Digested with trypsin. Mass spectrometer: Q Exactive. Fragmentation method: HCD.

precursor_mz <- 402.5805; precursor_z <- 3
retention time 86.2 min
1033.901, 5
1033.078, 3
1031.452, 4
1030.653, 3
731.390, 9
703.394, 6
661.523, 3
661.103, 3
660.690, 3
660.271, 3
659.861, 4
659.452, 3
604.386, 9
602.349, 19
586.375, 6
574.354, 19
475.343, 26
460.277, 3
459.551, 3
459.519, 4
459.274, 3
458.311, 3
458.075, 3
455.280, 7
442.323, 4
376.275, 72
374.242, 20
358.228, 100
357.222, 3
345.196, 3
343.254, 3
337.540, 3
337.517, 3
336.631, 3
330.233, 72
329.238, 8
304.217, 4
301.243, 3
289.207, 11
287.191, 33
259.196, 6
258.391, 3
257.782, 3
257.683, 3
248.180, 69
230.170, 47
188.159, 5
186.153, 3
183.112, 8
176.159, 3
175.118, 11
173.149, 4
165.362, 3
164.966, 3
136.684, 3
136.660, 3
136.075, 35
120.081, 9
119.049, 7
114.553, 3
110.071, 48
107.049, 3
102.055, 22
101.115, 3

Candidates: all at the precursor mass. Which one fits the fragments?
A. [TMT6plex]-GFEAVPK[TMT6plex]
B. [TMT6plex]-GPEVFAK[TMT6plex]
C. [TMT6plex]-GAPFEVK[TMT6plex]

C, peptide [TMT6plex]-GAPFEVK[TMT6plex]. Looking at matched b and y ions, we get 3 for A, 3 for B and 9 for C.

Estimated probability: 99%
Peaks accounted for: E immonium 102.055 | F immonium 120.081 | intact tag 230.170 | a1 259.196 | b1 287.191 | a2 330.233 | b2 358.228 | y1 376.275 | b3 455.280 | y6++ 460.277 | y2 475.343 | a4 574.354 | y3-H2O 586.375 | b4 602.349 | y3 604.386 | a5 703.394 | b5 731.390